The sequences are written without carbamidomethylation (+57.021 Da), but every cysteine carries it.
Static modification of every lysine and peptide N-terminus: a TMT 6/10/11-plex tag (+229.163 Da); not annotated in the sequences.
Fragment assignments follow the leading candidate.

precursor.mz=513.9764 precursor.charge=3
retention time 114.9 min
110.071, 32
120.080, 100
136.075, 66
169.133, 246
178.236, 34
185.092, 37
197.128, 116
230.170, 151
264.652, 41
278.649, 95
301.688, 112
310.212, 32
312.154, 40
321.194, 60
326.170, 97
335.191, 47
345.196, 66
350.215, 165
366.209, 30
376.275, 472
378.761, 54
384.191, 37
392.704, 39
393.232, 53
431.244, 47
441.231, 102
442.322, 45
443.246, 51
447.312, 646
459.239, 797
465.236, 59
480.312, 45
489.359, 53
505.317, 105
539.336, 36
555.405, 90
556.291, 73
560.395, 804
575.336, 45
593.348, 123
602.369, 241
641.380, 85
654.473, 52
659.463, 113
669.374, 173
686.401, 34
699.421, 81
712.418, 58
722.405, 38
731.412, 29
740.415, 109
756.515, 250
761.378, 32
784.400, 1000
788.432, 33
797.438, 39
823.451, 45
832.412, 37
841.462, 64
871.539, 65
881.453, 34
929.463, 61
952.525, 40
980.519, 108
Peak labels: y1 = 376.275, y2 = 447.312, y3 = 560.395, y4 = 659.463, y5 = 756.515, y5++ = 378.761, y6 = 871.539, b1 = 345.196, b2 = 459.239, b3 = 556.291, b4 = 669.374, b5 = 784.400, b6 = 881.453, b7 = 980.519, b2-H2O = 441.231, a2 = 431.244, a4 = 641.380, a7 = 952.525, int. PV-CO = 169.133, int. PV = 197.128, int. PVL = 310.212, int. DPV = 312.154, int. PLD = 326.170, cleaved tag = 230.170
Assignment: DNPLDPVLAK
Reliability: secure, 99%
Next best: none in contention
Matched intensity: 69%
Cleavages seen: 9 of 9
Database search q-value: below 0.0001
Taxon: Felis catus
Neutral mass: 1538.907 Da

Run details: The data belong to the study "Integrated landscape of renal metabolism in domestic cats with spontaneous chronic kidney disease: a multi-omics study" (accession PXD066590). The sample analysed here came from Felis catus. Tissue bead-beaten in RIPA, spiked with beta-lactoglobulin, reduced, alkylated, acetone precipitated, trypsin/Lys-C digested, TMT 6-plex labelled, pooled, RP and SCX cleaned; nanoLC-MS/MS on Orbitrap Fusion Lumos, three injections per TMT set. Experimental condition: material: kidney cortex. For digestion, trypsin was used. Instrument = Orbitrap Fusion Lumos.